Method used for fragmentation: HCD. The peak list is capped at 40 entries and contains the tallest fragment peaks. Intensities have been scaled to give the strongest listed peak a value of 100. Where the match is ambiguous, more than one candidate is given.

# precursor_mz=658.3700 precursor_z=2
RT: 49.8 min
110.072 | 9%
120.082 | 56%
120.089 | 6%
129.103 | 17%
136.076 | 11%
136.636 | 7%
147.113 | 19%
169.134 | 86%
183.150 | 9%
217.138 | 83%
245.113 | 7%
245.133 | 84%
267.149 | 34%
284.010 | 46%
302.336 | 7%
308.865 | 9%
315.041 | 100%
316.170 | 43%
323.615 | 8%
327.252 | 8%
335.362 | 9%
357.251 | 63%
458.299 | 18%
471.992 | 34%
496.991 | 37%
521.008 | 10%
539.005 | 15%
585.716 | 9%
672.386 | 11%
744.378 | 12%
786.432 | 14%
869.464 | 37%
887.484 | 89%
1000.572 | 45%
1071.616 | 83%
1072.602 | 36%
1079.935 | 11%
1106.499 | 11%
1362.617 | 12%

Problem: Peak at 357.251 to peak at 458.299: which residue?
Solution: Gap 101.048: threonine (T), residue mass 101.048.

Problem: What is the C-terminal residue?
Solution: Lysine, written K.

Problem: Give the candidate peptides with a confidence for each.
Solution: LMALTNVDTPLK
P(correct): 99%
Also possible: -

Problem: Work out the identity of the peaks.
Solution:
| m/z | ion |
|---|---|
| 147.113 | y1 |
| 357.251 | y3 |
| 458.299 | y4 |
| 786.432 | y7 |
| 887.484 | y8 |
| 1000.572 | y9 |
| 1071.616 | y10 |
| 245.133 | b2 |
| 316.170 | b3 |
| 129.103 | y1-H2O |
| 217.138 | a2 |

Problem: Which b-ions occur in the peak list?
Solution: b2 and b3.

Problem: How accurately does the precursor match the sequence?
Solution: From the calculated m/z, 658.3681, an error of +2.8 ppm follows.

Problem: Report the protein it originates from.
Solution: Cell division cycle 5-like protein (CDC5L, Q99459), residues 369 to 380.

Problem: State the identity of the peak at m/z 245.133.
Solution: m/z 245.133 corresponds to b2, i.e. the first 2 residues (LM), charge 1+.